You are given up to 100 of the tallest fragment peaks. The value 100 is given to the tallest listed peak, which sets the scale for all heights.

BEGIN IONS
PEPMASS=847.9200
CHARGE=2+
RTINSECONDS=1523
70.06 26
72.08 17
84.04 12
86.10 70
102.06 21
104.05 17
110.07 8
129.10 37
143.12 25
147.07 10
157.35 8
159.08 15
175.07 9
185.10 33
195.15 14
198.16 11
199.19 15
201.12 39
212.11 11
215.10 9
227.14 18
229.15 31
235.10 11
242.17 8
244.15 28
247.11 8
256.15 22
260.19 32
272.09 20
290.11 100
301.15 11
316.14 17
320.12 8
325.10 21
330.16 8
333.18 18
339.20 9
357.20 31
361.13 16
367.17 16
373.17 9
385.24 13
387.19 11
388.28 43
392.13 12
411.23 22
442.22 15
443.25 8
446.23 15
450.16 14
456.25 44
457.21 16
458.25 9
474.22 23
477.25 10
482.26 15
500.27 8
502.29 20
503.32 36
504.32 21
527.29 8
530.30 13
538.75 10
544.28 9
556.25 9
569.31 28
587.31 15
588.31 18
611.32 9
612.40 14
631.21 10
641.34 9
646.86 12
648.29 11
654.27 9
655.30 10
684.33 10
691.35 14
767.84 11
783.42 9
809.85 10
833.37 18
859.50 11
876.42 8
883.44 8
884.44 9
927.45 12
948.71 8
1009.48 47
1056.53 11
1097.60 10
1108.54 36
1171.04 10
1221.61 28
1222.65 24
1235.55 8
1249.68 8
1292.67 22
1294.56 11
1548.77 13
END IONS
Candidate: SSDLALVDMMEDKLK
ID confidence: near certain
Alternative assignments: none found
Mods: none
Calculated mass: 1693.8267 Da
Explained intensity: 38%
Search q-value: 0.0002
From protein: L-lactate dehydrogenase (LOC411188, A0A7M7TFA8)
Position in protein: 48-62
Protein's organism: Apis mellifera
Precursor neutral mass: 1693.825 Da
Termini: one end was not made by the enzyme
Interpreted peaks: 72.08 Imm-V | 84.04 Imm-E-H2O | 86.10 Imm-L/I | 129.10 y1-H2O | 147.07 a2 | 175.07 b2 | 260.19 y2 | 272.09 b3-H2O | 290.11 b3 | 373.17 int(EDK) | 387.19 int(SDLA) | 388.28 y3 | 446.23 a5 | 474.22 b5 | 503.32 y4 | 569.31 b6-H2O | 587.31 b6 | 611.32 y10++ | 646.86 y11++ | 783.42 b8-H2O | 876.42 y7-H2O | 1009.48 y8 | 1108.54 y9 | 1221.61 y10 | 1292.67 y11 | 1548.77 b14

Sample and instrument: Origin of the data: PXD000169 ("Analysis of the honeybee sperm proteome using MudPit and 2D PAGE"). Sample from Apis mellifera. Semen from mature males pooled, sperm pelleted by repeated centrifugation in Hayes solution; trypsin digestion; MudPIT: strong cation exchange then C18 reverse-phase HPLC on Agilent QTOF; 2D PAGE spots on C18 with Agilent ion trap. Recorded for this sample: material: sperm; time: adult male, 2-3 weeks after emergence; method: MudPIT, strong cation exchange then C18, Agilent QTOF. Proteolysis was carried out with trypsin.